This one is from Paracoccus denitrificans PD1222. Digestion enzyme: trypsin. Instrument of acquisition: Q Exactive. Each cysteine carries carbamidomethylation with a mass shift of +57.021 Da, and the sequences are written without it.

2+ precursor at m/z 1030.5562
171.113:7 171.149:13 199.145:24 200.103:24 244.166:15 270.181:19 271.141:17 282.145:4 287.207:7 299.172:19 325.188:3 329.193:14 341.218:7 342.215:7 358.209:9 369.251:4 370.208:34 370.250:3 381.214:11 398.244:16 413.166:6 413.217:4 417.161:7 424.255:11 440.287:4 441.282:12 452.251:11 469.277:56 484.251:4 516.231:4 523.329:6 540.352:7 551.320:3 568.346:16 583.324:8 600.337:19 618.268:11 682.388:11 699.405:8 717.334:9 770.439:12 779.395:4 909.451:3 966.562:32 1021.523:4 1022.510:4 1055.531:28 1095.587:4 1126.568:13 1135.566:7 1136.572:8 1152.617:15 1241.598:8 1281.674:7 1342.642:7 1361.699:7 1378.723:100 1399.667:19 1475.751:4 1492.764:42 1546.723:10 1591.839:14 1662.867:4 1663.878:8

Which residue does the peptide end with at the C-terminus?
It is lysine (K).

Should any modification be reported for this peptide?
None to report.

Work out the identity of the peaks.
{"244.166": "y2 +PK", "358.209": "y3 +N", "600.337": "y5 +EL", "699.405": "y6 +V", "770.439": "y7 +A", "966.562": "y9 +PV", "1152.617": "y11 +GE", "1281.674": "y12 +E", "1378.723": "y13 +P", "1492.764": "y14 +N", "1591.839": "y15 +V", "1662.867": "y16 +A", "199.145": "b2 +VV", "270.181": "b3 +A", "398.244": "b4 +Q", "469.277": "b5 +A", "568.346": "b6 +V", "682.388": "b7 +N", "1361.699": "b14", "1475.751": "y14-NH3", "381.214": "b4-NH3", "452.251": "b5-NH3", "551.320": "b6-NH3", "171.149": "a2", "441.282": "a5", "540.352": "a6", "171.113": "int VA", "200.103": "int AQ", "271.141": "int AQA", "299.172": "int VAQ", "325.188": "int LNP", "370.208": "int VAQA", "413.166": "int PEGE", "413.217": "int QAVN"}

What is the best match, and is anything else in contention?
VVAQAVNPEGEPVAVELNPK (0.99)
Looks chimeric with: VTDEAFGTDAPQLVCEPGR (2+, m/z 1031.48): y3 329.193, b5 516.231, y5 618.268, y6 717.334, y9 1055.531, y10 1126.568, y11 1241.598, y12 1342.642, y13 1399.667, y14 1546.723